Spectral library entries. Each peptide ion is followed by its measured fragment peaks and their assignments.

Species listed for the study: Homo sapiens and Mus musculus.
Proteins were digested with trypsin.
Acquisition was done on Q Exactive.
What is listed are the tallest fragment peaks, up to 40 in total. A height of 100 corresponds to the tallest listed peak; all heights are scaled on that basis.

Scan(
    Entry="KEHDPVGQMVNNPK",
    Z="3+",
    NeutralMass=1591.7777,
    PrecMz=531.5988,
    peaks=[(110.072, 23, "Imm-H"), (115.087, 17), (129.102, 100, "y(1)-H2O"), (130.086, 19, "y(1)-NH3"), (143.118, 11), (147.113, 39, "y(1)"), (169.133, 17), (171.149, 12), (173.092, 18), (175.119, 42), (200.139, 18), (201.087, 33), (215.139, 12), (218.150, 31), (244.165, 20, "y(2)"), (314.171, 31), (331.234, 20), (339.682, 34), (353.680, 18, "b(6) 2+"), (385.204, 21), (472.252, 21, "y(4)"), (510.231, 30, "b(4)"), (512.261, 12), (522.767, 25), (523.247, 28), (571.323, 21, "y(5)"), (595.283, 17), (649.316, 14), (664.307, 14), (702.354, 32, "y(6)"), (750.310, 14), (799.391, 11), (818.412, 17), (833.403, 13), (835.395, 18), (863.395, 14), (870.413, 13, "y(8)-NH3"), (871.396, 12), (887.441, 33, "y(8)"), (891.430, 12, "b(8)")]
)
ID confidence: 0.99

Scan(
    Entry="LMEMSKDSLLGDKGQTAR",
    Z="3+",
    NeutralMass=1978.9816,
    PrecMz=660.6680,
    peaks=[(147.113, 12), (169.134, 48), (170.092, 10), (175.119, 29, "y(1)"), (183.077, 10), (200.103, 45), (201.124, 8, "int(SL)"), (217.137, 62, "a(2)"), (233.165, 17), (245.132, 26, "b(2)"), (246.157, 25, "y(2)"), (261.091, 11, "int(ME)"), (261.160, 12), (272.172, 100), (313.187, 12), (338.182, 10), (369.225, 13), (374.174, 14, "b(3)"), (532.285, 28, "y(5)"), (536.283, 8, "y(15) 3+"), (573.297, 18), (573.620, 9), (579.293, 12, "y(16) 3+"), (622.975, 22, "y(17) 3+"), (630.832, 11, "y(12) 2+"), (694.878, 13, "y(13) 2+"), (738.395, 35, "y(14) 2+"), (790.366, 12), (803.917, 32, "y(15) 2+"), (832.429, 33, "y(8)"), (859.433, 18, "y(16)-H2O 2+"), (861.408, 16), (868.437, 62, "y(16) 2+"), (933.958, 13, "y(17) 2+"), (945.513, 13, "y(9)"), (1008.477, 26), (1060.597, 11), (1121.560, 16), (1145.629, 8, "y(11)"), (1260.654, 8, "y(12)")]
)
ID confidence: 0.99